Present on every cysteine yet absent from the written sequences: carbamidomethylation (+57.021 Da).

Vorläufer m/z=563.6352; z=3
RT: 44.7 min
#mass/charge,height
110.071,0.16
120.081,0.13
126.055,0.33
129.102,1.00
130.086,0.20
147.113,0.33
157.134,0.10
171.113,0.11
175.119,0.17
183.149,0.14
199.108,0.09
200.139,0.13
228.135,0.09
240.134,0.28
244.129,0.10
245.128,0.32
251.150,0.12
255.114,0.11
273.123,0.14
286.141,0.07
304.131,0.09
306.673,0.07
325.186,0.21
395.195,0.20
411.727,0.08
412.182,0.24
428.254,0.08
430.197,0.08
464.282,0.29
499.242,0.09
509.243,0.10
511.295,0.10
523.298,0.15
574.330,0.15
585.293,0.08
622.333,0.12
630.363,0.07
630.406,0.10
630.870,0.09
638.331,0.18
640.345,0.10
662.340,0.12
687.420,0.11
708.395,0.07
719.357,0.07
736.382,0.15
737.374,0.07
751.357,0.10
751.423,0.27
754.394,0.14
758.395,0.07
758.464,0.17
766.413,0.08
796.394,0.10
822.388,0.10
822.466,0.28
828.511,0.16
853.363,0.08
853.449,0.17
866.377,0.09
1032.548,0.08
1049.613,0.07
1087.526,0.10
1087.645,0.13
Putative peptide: EKGDPLNIAIDKM[Oxidation]TK 0.90
Modifications: oxidation on M13; Chemical formula: C72H125N19O25S; Calculated mass: 1687.8815 Da; Error: +1.4 ppm; Share of listed intensity explained: 40%; Bond coverage: 9 of 14; Source protein: Catenin alpha-2 (CTNNA2, P26232); Taxon: Homo sapiens; Residues whose order the peaks leave open: E1-D4, P5-L6, M13-T14
Assigned peaks:
y1-H2O 129.102
y1 147.113
b2-H2O 240.134
y6 751.423
b4-H2O 412.182
y1-NH3 130.086
y3 395.195
y5 638.331
b7-H2O 736.382
y4 523.298
b7 754.394
b6-H2O 622.333
b5-H2O 509.243
b6 640.345
y11++ isotope 630.870
b4 430.197
y7++ 411.727
y9-NH3 1032.548
y11++ 630.363

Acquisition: Origin (species): Homo sapiens. The sample: clinical group: histologically normal; time: adult; material: frontal cortex; extract: basic reversed-phase peptide fractionation; method: basic reversed-phase fractionation, LTQ Orbitrap Elite; fraction: 14. Proteins were cut into peptides with trypsin. How were the ions fragmented? By HCD.